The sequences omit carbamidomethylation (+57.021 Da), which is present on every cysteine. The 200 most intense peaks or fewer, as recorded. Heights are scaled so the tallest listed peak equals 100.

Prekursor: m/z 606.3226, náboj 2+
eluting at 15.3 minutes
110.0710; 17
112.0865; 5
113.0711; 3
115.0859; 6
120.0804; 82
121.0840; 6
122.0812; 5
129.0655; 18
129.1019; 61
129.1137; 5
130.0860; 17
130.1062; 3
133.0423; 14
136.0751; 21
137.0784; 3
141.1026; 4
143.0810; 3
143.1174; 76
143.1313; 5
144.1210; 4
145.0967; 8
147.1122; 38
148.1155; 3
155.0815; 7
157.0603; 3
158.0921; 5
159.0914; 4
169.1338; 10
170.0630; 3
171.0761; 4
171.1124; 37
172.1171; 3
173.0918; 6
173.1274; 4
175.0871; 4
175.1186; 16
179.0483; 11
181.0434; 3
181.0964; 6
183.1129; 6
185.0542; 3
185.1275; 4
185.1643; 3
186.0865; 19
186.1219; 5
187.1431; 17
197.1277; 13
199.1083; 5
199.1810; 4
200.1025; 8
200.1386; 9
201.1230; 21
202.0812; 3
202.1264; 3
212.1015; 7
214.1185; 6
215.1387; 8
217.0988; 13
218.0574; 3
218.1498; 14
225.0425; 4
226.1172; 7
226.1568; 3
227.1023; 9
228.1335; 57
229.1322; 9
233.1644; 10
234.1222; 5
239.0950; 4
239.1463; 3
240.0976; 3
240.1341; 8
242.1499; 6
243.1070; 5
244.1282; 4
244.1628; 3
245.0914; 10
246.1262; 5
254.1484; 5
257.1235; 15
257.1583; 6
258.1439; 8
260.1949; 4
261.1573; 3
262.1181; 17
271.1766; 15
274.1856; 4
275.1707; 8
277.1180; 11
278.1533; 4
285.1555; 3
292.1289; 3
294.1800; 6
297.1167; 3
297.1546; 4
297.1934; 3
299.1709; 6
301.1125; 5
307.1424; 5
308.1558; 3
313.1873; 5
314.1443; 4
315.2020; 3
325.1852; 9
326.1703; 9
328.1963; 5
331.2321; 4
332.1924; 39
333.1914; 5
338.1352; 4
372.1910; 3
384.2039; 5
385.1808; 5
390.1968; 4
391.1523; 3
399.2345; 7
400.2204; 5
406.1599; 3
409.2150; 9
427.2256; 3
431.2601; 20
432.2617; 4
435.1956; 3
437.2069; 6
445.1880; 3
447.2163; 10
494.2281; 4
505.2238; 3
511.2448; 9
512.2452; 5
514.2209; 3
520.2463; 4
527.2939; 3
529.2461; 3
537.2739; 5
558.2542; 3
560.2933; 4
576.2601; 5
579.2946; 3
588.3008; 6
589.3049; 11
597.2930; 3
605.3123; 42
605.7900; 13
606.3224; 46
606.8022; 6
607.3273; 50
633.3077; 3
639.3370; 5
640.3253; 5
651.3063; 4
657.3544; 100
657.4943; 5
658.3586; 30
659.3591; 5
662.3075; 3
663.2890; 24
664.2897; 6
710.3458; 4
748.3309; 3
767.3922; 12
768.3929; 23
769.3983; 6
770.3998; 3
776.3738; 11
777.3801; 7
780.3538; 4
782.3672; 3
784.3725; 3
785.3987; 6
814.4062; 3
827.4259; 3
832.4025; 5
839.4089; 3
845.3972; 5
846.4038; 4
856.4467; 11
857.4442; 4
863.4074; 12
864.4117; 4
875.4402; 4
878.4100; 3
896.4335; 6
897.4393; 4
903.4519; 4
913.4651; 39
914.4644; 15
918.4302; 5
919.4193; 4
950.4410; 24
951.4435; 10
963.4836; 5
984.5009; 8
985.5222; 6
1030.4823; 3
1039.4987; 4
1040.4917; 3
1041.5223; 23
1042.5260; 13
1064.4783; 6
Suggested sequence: GLGAGAQPEVGQK
How sure: secure
PTMs: none
Elemental formula: C51H86N16O18
Mass error: +0.0 ppm
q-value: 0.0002
Measured neutral mass: 1210.631 Da
Fragment annotation: 129.0655: int GA; 129.1019: y1-H2O; 130.0860: y1-NH3; 130.1062: y1-H2O iso1; 143.1174: a2; 144.1210: a2 iso1; 147.1122: y1; 148.1155: y1 iso1; 158.0921: int GQ-CO; 171.1124: b2; 172.1171: b2 iso1; 186.0865: int GQ; 199.1083: int PE-CO; 200.1025: int AQ; 200.1386: a3; 226.1172: int QP; 227.1023: int PE; 228.1335: b3; 242.1499: int LGA; 257.1235: int GAQ; 257.1583: y2-H2O; 258.1439: y2-NH3; 271.1766: a4; 275.1707: y2; 285.1555: int VGQ; 297.1546: int AQP; 299.1709: b4; 326.1703: int PEV; 332.1924: y3; 384.2039: y7-H2O(2+); 399.2345: a6; 409.2150: b6-H2O; 427.2256: b6; 431.2601: y4; 432.2617: y4 iso1; 537.2739: b7-H2O; 606.3224: prec(2+); 640.3253: y6-NH3; 657.3544: y6; 658.3586: y6 iso1; 659.3591: y6 iso2; 768.3929: y7-NH3; 769.3983: y7-NH3 iso1; 770.3998: y7-NH3 iso2; 856.4467: y8; 857.4442: y8 iso1; 913.4651: y9; 914.4644: y9 iso1; 984.5009: y10; 1041.5223: y11; 1042.5260: y11 iso1

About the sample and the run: Sample conditions: organism: human gut metagenome; material: feces (ex vivo cultured gut microbiota). Proteolysis was carried out with trypsin. Fragmentation by HCD; spectra measured on Orbitrap Exploris 480.